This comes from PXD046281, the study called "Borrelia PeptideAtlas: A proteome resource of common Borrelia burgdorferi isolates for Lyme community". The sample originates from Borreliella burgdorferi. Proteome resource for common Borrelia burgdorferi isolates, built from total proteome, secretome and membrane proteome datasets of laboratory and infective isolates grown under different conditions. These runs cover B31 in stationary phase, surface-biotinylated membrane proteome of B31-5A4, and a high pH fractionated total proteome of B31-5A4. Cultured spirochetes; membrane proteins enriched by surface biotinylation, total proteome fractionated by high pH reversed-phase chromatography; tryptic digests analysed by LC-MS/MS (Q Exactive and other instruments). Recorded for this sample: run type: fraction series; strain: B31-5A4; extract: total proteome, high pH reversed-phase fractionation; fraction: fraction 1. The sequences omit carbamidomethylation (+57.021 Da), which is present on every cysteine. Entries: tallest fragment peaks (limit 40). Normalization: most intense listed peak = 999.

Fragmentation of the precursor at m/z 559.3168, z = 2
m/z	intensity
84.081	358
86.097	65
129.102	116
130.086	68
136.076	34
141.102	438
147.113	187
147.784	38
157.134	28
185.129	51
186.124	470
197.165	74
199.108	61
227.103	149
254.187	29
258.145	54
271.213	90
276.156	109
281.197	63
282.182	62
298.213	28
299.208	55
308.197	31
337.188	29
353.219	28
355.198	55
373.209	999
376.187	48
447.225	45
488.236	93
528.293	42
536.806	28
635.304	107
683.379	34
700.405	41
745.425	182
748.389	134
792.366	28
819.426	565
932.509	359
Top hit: (+42.01)-LTFILN(+0.98)PEK
Est. probability: 0.80
Runners-up: (+42.01)-LTFILNPEK picked at isotope +1 (prob. 0.05); another sequence or form (prob. 0.15)
The extra dalton could be deamidation or an isotope peak.
Interpreted peaks (top candidate):
84.081	358	imm(K-NH3)
86.097	65	imm(L/I)
129.102	116	y1-H2O
130.086	68	y1-NH3
136.076	34	?
141.102	438	?
147.113	187	y1
147.784	38	?
157.134	28	?
185.129	51	?
186.124	470	?
197.165	74	?
199.108	61	?
227.103	149	?
254.187	29	?
258.145	54	y2-H2O
271.213	90	?
276.156	109	y2
281.197	63	?
282.182	62	?
298.213	28	?
299.208	55	?
308.197	31	?
337.188	29	?
353.219	28	?
355.198	55	y3-H2O
373.209	999	y3
376.187	48	?
447.225	45	?
488.236	93	y4
528.293	42	?
536.806	28	?
635.304	107	?
683.379	34	?
700.405	41	?
745.425	182	?
748.389	134	?
792.366	28	?
819.426	565	?
932.509	359	?